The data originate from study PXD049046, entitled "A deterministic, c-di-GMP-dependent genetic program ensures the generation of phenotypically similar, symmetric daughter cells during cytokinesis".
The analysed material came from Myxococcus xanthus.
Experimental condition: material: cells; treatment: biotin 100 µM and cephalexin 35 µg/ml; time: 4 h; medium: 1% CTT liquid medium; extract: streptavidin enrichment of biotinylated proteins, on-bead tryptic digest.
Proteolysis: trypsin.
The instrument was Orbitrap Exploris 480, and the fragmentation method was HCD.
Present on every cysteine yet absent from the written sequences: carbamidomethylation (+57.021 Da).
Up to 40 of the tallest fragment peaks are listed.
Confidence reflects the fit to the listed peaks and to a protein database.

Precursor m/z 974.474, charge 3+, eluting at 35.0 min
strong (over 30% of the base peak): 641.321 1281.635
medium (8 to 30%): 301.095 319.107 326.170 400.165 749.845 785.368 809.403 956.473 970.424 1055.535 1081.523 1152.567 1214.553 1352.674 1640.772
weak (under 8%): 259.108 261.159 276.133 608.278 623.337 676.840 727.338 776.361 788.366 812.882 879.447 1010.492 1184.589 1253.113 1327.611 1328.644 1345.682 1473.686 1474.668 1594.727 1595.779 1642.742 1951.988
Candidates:
* CASVAAMAHAPFIGNAAPEVFGEESFLK (prob. 90%)
Modifications: only the fixed ones; Chemical formula: C131H197N33O39S2; Matched intensity: 78%; Bonds covered: 13 of 27; Measured neutral mass: 2920.400 Da; Order not fixed by the main ion series: C1-A2, V4-A10, P11-F12, G14-N15, G22-E23, E24-K28
Peak labels:
1281.635 → y11
641.321 → y11²⁺
785.368 → b16²⁺
956.473 → y8
809.403 → y7
1640.772 → b17
1352.674 → y12
970.424 → b10
1055.535 → y9
319.107 → b3
326.170 → int PEV
400.165 → b4-H2O
301.095 → b3-H2O
1214.553 → b12
749.845 → b15²⁺
1327.611 → b13
1184.589 → y10
1951.988 → y18
676.840 → y12²⁺
261.159 → int FI
623.337 → y5
776.361 → b16-H2O²⁺
1345.682 → y26²⁺